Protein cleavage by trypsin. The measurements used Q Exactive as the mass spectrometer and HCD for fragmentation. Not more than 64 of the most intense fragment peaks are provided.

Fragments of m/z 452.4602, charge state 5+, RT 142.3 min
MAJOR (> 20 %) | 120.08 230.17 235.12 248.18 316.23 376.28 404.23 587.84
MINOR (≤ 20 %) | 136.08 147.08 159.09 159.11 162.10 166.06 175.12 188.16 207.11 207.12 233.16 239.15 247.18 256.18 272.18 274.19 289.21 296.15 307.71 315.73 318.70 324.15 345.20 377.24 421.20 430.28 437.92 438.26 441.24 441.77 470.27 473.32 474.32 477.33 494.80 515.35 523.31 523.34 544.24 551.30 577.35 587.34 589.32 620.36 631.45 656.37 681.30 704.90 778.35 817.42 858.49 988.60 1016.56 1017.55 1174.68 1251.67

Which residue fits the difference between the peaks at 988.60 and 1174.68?
The peaks are 186.08 apart, matching tryptophan (W) with residue mass 186.08.

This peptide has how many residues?
15 residues.

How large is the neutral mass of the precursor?
M = (m/z − 1.00728) × 5 = 2257.265 Da.

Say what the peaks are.
376.28 → y1+ +K[+229.1629]
631.45 → y3+ +VR
316.23 → y3++
438.26 → y5++ +ED
988.60 → y6+ +I
494.80 → y6++
1174.68 → y7+ +W
587.84 → y7++
656.37 → y8++ +H
437.92 → y8+++
704.90 → y9++ +P
470.27 → y9+++
404.23 → b2+ +[+229.1629]-SS
551.30 → b3+ +F
515.35 → y2-NH3+
307.71 → y3-NH3++
858.49 → y5-NH3+
289.21 → a1+
523.31 → a3+
207.12 → internal-PH-CO
235.12 → internal-PH
256.18 → internal-VR
296.15 → internal-HW-CO
324.15 → internal-HW
421.20 → internal-PHW
544.24 → internal-WIED
778.35 → internal-PHWIED
120.08 → immonium F
159.09 → immonium W
230.17 → intact tag

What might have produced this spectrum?
- [+229.1629]-SSFLSVPHWIEDVRK[+229.1629] 99%

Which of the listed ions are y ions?
y1, y3, y5, y6, y7, y8 and y9.

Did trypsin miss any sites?
Number missed: 1, directly after R14.

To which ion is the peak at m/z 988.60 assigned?
What appears at m/z 988.60 is y6+, namely the last 6 residues (IEDVRK), charge 1+.

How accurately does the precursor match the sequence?
Since the calculated m/z is 452.4598, the error works out to +0.9 ppm.